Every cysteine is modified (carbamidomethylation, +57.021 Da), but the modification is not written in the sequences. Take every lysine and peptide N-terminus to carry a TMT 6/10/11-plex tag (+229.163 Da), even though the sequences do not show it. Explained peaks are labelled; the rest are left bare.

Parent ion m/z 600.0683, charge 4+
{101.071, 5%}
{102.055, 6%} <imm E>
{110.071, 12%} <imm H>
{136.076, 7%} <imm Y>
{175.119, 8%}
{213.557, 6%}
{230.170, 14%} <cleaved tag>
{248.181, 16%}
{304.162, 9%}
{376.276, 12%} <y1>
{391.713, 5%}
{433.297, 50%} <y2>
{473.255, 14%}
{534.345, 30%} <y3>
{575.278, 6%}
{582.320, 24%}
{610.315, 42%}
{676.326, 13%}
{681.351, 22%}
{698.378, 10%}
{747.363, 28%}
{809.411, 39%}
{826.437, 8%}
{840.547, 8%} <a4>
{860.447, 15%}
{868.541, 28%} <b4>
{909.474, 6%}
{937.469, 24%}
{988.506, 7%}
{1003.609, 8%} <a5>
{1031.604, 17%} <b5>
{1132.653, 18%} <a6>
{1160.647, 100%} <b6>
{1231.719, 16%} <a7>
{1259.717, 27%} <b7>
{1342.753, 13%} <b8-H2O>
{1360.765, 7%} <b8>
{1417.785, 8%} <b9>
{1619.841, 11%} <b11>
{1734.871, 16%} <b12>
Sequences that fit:
1. SKGHYEVTGSDDETGK [99%]
Share of listed intensity explained: 57% | Bonds covered: 11 of 15 | Protein's organism: Homo sapiens | Precursor neutral mass: 2396.244 Da | Order not fixed by the main ion series: S1-H4, S10-D11

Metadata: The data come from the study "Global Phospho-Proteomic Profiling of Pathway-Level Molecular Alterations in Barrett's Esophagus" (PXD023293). Sample organism: Homo sapiens. Recorded for this sample: material: esophageal biopsy; multiplexed: Barrett's esophagus, paired adjacent normal and non-Barrett's control biopsies. The protease here was trypsin. Recorded on Q Exactive HF-X. Where isotope peaks gave a fragment's charge, it was converted to its singly charged m/z.